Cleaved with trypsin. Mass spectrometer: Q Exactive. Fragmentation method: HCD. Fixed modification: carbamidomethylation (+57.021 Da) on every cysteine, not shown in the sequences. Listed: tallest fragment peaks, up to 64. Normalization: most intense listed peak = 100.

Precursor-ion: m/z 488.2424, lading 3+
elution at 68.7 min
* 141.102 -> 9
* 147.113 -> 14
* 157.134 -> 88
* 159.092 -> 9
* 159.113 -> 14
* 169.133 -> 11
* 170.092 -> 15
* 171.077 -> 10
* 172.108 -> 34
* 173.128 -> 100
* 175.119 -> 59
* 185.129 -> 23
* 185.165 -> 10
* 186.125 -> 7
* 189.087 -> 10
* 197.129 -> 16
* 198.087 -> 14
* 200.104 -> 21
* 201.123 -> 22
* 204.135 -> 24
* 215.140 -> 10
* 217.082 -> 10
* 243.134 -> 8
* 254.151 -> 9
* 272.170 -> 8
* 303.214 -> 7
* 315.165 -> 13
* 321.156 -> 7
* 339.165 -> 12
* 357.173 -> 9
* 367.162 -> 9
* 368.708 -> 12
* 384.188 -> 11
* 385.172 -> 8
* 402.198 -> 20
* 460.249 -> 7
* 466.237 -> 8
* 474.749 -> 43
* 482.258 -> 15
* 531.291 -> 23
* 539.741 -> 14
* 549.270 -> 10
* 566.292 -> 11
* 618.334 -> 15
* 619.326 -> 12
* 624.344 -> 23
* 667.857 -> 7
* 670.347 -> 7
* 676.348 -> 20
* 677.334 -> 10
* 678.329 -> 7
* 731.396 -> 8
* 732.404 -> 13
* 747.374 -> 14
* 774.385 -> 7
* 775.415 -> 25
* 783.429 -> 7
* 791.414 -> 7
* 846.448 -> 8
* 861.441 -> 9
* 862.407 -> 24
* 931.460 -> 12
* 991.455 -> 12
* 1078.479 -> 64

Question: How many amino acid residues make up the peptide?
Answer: 12 residues.

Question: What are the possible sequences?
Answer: AISISEDEEWKR
Confidence: almost certain, 99%

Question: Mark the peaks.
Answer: {"157.134": "a2", "159.092": "imm W", "175.119": "y1", "185.129": "b2", "254.151": "b3-H2O", "303.214": "y2", "539.741": "y8++", "618.334": "y4", "747.374": "y5", "862.407": "y6", "991.455": "y7", "1078.479": "y8"}

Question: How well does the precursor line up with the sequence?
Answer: The error is -3.1 ppm relative to the theoretical m/z of 488.2439.

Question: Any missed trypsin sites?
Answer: The sequence shows 1: after K11.

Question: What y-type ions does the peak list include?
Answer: y1, y2, y4, y5, y6, y7 and y8.